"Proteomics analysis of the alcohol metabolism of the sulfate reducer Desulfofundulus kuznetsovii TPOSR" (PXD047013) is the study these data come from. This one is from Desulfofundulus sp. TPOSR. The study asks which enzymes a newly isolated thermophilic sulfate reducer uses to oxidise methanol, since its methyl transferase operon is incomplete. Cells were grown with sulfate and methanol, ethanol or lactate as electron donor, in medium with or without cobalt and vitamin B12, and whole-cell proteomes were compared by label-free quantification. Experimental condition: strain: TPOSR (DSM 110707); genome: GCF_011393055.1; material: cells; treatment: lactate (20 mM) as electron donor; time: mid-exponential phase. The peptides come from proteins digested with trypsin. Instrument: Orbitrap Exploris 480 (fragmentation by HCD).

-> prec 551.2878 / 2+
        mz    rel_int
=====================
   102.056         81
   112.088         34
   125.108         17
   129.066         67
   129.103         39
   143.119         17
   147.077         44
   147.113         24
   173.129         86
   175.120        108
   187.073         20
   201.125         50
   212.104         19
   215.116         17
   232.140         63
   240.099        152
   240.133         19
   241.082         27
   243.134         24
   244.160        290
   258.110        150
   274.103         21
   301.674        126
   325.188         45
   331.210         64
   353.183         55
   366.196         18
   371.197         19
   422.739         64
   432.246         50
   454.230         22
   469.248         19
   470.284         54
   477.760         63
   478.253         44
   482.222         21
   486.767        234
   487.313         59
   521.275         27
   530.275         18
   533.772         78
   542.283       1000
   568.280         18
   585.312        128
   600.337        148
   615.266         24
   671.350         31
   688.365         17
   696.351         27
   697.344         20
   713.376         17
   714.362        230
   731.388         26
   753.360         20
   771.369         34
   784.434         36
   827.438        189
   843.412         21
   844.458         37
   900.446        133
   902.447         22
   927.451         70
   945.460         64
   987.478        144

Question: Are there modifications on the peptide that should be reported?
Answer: Negative.

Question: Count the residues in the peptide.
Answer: 9 residues in total.

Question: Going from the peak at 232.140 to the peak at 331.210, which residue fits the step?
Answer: The match is valine (V): gap 99.070, residue mass 99.068.

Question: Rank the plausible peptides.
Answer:
1. EQLEDRVGR [99%]

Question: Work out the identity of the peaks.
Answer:
- 102.056: a1
- 112.088: R-NH3 immonium
- 175.120: y1
- 215.116: y2-NH3
- 232.140: y2
- 240.099: b2-H2O
- 241.082: b2-NH3
- 243.134: LE internal
- 244.160: y4^2
- 258.110: b2
- 301.674: y5^2
- 331.210: y3
- 353.183: b3-H2O
- 366.196: y6^2
- 371.197: b3
- 422.739: y7^2
- 470.284: y4-NH3
- 477.760: y8-H2O^2
- 478.253: y8-NH3^2
- 482.222: b4-H2O
- 486.767: y8^2
- 487.313: y4
- 542.283: p-H2O^2
- 585.312: y5-NH3
- 615.266: b5
- 713.376: y6-H2O
- 714.362: y6-NH3
- 731.388: y6
- 753.360: b6-H2O
- 771.369: b6
- 827.438: y7-NH3
- 927.451: b8

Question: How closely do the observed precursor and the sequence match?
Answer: Theory gives m/z 551.2860; the error is then +3.3 ppm.